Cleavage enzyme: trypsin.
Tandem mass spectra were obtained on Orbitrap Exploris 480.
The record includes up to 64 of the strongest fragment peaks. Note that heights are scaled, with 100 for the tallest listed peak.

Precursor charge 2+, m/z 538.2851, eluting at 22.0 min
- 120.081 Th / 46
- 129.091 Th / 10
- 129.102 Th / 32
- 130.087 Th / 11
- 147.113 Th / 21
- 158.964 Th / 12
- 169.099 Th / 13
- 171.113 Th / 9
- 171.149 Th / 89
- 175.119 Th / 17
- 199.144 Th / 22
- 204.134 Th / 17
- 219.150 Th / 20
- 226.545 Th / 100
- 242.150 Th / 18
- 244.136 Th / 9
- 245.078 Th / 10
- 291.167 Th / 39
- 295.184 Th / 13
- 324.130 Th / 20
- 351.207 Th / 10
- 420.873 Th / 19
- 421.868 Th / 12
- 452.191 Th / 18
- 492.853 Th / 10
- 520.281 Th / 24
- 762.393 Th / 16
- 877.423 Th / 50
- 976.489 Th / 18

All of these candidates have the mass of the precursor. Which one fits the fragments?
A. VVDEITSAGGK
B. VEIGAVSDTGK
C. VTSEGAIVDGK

A = VVDEITSAGGK. b and y ion matches: 6 for A, 3 for B and 3 for C.

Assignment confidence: 0.99
Ion assignments: y1 +K at 147.113; y2 +G at 204.134; y8 at 762.393; y9 +D at 877.423; y10 +V at 976.489; b2 +VV at 199.144; y1-H2O at 129.102; y1-NH3 at 130.087; a2 at 171.149